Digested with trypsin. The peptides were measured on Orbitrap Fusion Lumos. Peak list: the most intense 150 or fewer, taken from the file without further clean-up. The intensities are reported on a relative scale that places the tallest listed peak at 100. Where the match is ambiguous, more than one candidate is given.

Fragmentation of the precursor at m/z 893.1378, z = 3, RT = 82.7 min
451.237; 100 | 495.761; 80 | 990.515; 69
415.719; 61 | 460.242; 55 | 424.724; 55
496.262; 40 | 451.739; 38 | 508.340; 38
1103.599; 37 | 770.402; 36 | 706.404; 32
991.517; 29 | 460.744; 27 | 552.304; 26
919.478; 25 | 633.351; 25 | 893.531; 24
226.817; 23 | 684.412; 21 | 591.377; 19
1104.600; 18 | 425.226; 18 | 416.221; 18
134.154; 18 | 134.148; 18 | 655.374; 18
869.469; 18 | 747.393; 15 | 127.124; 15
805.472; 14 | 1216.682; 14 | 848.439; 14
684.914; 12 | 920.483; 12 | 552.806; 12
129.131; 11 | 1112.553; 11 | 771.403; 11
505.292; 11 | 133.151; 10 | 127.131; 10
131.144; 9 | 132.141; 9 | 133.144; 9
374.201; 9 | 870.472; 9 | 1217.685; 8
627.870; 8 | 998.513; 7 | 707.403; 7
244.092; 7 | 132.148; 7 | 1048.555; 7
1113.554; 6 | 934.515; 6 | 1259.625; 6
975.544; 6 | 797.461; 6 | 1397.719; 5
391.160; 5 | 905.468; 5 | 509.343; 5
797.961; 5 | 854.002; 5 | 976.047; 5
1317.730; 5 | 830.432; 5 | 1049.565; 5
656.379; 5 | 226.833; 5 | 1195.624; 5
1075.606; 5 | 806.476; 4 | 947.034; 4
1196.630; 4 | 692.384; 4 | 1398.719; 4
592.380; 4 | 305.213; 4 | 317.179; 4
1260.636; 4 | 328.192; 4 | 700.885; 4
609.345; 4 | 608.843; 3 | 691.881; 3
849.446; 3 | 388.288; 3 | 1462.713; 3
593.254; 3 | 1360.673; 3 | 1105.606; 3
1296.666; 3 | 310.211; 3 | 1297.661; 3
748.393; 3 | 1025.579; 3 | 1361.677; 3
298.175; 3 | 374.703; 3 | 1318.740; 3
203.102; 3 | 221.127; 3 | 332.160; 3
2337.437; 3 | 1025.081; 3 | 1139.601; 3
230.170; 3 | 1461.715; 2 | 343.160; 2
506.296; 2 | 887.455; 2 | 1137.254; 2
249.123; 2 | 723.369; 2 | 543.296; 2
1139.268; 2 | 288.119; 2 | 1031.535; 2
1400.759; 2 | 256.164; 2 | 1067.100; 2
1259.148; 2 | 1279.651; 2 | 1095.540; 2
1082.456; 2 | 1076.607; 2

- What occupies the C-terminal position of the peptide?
  K = lysine.

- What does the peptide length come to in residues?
  It has 19 residues.

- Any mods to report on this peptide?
  Yes, the peptide is modified: a TMTpro tag on the N-terminus, oxidation on M17 and a TMTpro tag on K19.

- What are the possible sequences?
  #1 [TMTpro]-EAQNTAALLTTFNEVDM[Oxidation]GK[TMTpro] - 0.99

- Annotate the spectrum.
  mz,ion
127.124,reporter
127.131,reporter
129.131,reporter
131.144,reporter
132.141,reporter
132.148,reporter
133.144,reporter
133.151,reporter
134.148,reporter
134.154,reporter
256.164,internal AAL
305.213,whole tag
328.192,y3++
343.160,internal NEV
391.160,internal FNE
505.292,b2+
506.296,b2+ iso1
508.340,y2+
509.343,y2+ iso1
591.377,y3-CH4SO+
592.380,y3-CH4SO+ iso1
633.351,b3+
655.374,y3+
656.379,y3+ iso1
706.404,y4-CH4SO+
707.403,y4-CH4SO+ iso1
747.393,b4+
748.393,b4+ iso1
770.402,y4+
771.403,y4+ iso1
805.472,y5-CH4SO+
806.476,y5-CH4SO+ iso1
830.432,b5-H2O+
848.439,b5+
849.446,b5+ iso1
869.469,y5+
870.472,y5+ iso1
887.455,precursor-NH3+++
919.478,b6+
920.483,b6+ iso1
934.515,y6-CH4SO+
990.515,b7+
991.517,b7+ iso1
998.513,y6+
1048.555,y7-CH4SO+
1049.565,y7-CH4SO+ iso1
1075.606,a8+
1076.607,a8+ iso1
1103.599,b8+
1104.600,b8+ iso1
1105.606,b8+ iso2
1112.553,y7+
1113.554,y7+ iso1
1195.624,y8-CH4SO+
1196.630,y8-CH4SO+ iso1
1216.682,b9+
1217.685,b9+ iso1
1259.625,y8+
1260.636,y8+ iso1
1296.666,y9-CH4SO+
1297.661,y9-CH4SO+ iso1
1317.730,b10+
1318.740,b10+ iso1
1360.673,y9+
1361.677,y9+ iso1
1397.719,y10-CH4SO+
1398.719,y10-CH4SO+ iso1
1400.759,b11-H2O+
1461.715,y10+
1462.713,y10+ iso1

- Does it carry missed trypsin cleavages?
  There are none.